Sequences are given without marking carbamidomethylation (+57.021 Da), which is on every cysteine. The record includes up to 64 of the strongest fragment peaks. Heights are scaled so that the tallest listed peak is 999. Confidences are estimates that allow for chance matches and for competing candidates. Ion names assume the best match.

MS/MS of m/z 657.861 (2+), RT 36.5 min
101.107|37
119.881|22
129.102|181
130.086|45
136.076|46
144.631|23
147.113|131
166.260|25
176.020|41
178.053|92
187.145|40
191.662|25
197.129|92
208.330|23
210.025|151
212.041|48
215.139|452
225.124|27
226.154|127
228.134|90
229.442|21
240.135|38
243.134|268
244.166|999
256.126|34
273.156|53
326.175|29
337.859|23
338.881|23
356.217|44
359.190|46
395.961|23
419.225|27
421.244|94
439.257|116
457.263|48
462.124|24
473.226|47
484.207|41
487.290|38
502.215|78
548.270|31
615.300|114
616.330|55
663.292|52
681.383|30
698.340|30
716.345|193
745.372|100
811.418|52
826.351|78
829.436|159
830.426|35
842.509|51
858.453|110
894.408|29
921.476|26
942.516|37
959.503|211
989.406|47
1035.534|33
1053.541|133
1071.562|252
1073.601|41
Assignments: 101.11 is immonium K, 129.10 is y1-H2O, 130.09 is y1-NH3, 147.11 is y1, 215.14 is a2, 225.12 is b2-H2O, 226.15 is y2-H2O, 243.13 is b2, 244.17 is y2, 356.22 is b3, 359.19 is y3, 439.26 is b4-H2O, 457.26 is b4, 473.23 is int(TLEE), 487.29 is y4, 502.22 is int(EEKD), 616.33 is y5, 681.38 is b6-H2O, 745.37 is y6, 858.45 is y7, 959.50 is y8, 1053.54 is b9-H2O, 1071.56 is b9
Candidates:
1) ELLTLEEKDPK, 99%
Formula: C58H99N13O21
Theoretical neutral mass: 1313.7078 Da
Intensity explained: 62%
Cleavages seen: 9 of 10
Precursor neutral mass: 1313.707 Da

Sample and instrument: Proteolysis was carried out with trypsin. Precursors were fragmented using HCD; instrument: Q Exactive.